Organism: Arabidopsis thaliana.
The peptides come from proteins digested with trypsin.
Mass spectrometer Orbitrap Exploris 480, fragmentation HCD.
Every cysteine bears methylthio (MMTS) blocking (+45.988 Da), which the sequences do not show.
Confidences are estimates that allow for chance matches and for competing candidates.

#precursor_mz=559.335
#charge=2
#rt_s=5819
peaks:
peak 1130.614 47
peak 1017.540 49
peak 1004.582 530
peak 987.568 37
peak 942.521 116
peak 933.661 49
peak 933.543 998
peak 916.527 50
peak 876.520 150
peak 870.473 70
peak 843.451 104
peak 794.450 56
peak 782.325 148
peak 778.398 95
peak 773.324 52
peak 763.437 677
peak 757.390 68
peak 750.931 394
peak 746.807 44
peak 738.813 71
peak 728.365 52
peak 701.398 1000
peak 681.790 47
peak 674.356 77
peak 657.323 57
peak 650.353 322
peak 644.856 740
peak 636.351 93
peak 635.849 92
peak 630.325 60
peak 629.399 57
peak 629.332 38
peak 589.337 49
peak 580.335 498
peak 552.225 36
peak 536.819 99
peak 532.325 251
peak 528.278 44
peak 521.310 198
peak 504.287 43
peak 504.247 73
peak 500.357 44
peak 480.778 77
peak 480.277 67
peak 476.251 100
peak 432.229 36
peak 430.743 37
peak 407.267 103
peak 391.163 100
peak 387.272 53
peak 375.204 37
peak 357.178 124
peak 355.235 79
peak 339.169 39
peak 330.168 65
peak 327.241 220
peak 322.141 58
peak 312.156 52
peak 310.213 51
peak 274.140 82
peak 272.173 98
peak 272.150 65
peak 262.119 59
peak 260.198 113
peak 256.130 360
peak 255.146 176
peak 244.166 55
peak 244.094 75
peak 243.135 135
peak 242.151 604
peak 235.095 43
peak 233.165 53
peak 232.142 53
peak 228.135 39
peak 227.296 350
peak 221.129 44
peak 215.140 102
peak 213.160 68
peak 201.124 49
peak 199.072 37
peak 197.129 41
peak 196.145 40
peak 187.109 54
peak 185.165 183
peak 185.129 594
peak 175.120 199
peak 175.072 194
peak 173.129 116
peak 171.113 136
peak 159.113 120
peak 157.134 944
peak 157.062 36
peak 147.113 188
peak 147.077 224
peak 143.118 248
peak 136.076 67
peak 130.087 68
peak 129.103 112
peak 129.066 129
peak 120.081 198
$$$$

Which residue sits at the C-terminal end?
Residue: lysine (K).

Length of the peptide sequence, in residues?
It has 10 residues.

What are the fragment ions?
  147.113 y1
  260.198 y2
  407.267 y3
  521.310 y4
  650.353 y5
  763.437 y6
  876.520 y7
  933.543 y8
  1004.582 y9
  185.129 b2
  242.151 b3
  355.235 b4
  129.103 y1-18
  130.087 y1-17
  504.287 y4-17
  157.134 a2
  327.241 a4
  339.169 LEN-18 internal
  357.178 LEN internal
  375.204 NFI internal
  391.163 ENF internal
  504.247 LENF internal
  120.081 immonium F

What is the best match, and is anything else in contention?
{"LAGLLENFIK": "99%"}

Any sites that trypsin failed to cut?
Missed cleavages: none.

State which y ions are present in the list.
y1, y2, y3, y4, y5, y6, y7, y8 and y9.

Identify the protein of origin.
Probable eukaryotic translation initiation factor 5-1 (At1g36730, Q9C8F1), residues 87 to 96 (not unique: other genes encoding it, 4).